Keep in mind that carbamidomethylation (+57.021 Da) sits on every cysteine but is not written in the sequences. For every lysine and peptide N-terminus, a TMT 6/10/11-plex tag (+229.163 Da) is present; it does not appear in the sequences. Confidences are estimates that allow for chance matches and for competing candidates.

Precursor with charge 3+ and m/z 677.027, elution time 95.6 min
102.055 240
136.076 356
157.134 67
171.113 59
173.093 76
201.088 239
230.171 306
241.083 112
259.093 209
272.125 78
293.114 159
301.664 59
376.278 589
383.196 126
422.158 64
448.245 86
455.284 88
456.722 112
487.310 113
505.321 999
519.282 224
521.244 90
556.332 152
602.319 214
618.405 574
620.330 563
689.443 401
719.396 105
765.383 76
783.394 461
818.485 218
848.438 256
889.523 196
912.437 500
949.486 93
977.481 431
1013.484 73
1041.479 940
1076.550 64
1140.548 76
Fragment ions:
- imm(E), 102.055
- imm(Y), 136.076
- int. VA, 171.113
- int. AT, 173.093
- int. AE, 201.088
- cleaved tag, 230.171
- int. EE-H2O, 241.083
- int. EE, 259.093
- int. AEA, 272.125
- int. YE, 293.114
- y1, 376.278
- int. YEE, 422.158
- b2, 448.245
- b3-CH4SO, 455.284
- y2-H2O, 487.310
- y2, 505.321
- b3, 519.282
- b4-CH4SO, 556.332
- b4-H2O, 602.319
- y3, 618.405
- b4, 620.330
- y4, 689.443
- b5-CH4SO, 719.396
- b5-H2O, 765.383
- b5, 783.394
- y5, 818.485
- b6-CH4SO, 848.438
- y6, 889.523
- b6, 912.437
- b7-CH4SO, 977.481
- a7, 1013.484
- b7, 1041.479
- b8-CH4SO, 1076.550
- b8, 1140.548
Possible peptides:
* M(ox)AATYEEVAEAIEK (prob. 0.99)
Modifications: oxidation on M1
Formula: C83[13C]8H147N17[15N]2O30S
Bond coverage: 12 of 13
Protein match: Methylthioribose-1-phosphate isomerase (mtnA, B8FRM1)
Position in protein: 27-40
Neutral mass: 2028.059 Da
Order not fixed by the main ion series: M1-A2

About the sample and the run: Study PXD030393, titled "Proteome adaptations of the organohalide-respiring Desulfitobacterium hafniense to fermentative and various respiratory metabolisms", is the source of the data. Derived from Desulfitobacterium hafniense DCB-2. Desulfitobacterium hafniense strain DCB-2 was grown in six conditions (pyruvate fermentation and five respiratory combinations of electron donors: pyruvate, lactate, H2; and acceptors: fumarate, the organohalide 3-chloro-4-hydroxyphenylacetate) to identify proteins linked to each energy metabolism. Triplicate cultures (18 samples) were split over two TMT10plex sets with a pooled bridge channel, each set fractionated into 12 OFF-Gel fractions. Digest: trypsin. Acquisition details: instrument Orbitrap Fusion Lumos, fragmentation HCD.